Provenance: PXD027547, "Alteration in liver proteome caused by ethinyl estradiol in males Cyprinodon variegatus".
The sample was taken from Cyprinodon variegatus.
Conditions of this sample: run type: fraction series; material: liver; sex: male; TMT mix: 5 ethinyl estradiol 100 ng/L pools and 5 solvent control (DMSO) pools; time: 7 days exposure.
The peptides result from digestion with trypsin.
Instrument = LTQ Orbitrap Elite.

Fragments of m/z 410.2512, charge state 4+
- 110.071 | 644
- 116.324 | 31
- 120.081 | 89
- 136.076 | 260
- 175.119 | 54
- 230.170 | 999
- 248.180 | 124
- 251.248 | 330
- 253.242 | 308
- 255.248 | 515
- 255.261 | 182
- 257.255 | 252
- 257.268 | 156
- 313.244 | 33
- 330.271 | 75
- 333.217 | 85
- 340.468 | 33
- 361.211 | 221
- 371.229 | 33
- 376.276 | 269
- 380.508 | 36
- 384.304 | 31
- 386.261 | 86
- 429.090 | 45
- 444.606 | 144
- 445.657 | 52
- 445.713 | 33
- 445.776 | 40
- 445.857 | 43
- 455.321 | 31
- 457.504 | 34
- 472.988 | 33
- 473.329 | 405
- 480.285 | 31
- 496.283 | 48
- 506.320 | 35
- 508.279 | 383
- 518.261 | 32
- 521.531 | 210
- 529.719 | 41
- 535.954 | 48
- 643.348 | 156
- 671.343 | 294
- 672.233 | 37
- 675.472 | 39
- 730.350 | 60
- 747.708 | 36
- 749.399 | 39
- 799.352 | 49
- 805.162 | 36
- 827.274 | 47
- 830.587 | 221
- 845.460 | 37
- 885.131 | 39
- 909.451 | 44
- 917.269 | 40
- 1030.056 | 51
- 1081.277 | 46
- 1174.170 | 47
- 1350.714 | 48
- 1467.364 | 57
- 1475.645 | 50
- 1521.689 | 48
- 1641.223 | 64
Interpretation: [TMT6plex]-MFYHK[TMT6plex]PK[TMT6plex] (99%)
Precursor mass error: +1.5 ppm | Explained intensity: 50% | Measured neutral mass: 1636.976 Da
Labelled peaks: 376.276: y1; 473.329: y2; 830.587: y3; 361.211: b1; 508.279: b2; 671.343: b3; 455.321: y2-H2O; 333.217: a1; 480.285: a2; 643.348: a3; 110.071: immonium H; 120.081: immonium F; 136.076: immonium Y; 230.170: whole tag